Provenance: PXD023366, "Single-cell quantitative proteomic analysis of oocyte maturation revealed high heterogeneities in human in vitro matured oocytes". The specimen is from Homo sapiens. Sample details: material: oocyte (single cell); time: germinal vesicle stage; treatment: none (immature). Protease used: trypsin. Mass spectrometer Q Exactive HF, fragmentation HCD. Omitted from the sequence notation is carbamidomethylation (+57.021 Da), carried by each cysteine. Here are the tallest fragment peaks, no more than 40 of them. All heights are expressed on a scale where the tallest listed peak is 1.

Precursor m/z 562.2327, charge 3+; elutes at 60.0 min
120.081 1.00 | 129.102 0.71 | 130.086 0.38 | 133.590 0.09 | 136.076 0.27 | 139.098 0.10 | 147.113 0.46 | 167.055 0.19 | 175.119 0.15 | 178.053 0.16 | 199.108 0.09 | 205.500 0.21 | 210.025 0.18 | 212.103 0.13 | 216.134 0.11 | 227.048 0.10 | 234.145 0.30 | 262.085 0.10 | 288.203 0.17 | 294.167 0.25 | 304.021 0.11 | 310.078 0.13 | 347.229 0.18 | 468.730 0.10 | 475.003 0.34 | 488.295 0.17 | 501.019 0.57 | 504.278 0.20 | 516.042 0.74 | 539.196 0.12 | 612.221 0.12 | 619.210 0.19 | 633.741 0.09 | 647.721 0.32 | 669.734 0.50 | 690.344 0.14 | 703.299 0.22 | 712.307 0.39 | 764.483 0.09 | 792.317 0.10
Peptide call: TCGFDFTGAVEDISK with a calcium ion in place of two protons (+37.947 Da) (unlocalised)
Match probability: 40%
Also possible: none close
Neutral mass: 1683.676 Da
Annotation:
120.081 1.00 [immonium F] | 129.102 0.71 [y1-H2O] | 130.086 0.38 [y1-NH3] | 133.590 0.09 [?] | 136.076 0.27 [?] | 139.098 0.10 [?] | 147.113 0.46 [y1] | 167.055 0.19 [?] | 175.119 0.15 [?] | 178.053 0.16 [?] | 199.108 0.09 [?] | 205.500 0.21 [?] | 210.025 0.18 [?] | 212.103 0.13 [?] | 216.134 0.11 [y2-H2O] | 227.048 0.10 [?] | 234.145 0.30 [y2] | 262.085 0.10 [b2] | 288.203 0.17 [?] | 294.167 0.25 [?] | 304.021 0.11 [?] | 310.078 0.13 [?] | 347.229 0.18 [y3] | 468.730 0.10 [?] | 475.003 0.34 [?] | 488.295 0.17 [?] | 501.019 0.57 [?] | 504.278 0.20 [?] | 516.042 0.74 [?] | 539.196 0.12 [?] | 612.221 0.12 [?] | 619.210 0.19 [?] | 633.741 0.09 [?] | 647.721 0.32 [?] | 669.734 0.50 [?] | 690.344 0.14 [?] | 703.299 0.22 [y13-H2O++] | 712.307 0.39 [y13++] | 764.483 0.09 [?] | 792.317 0.10 [y14++]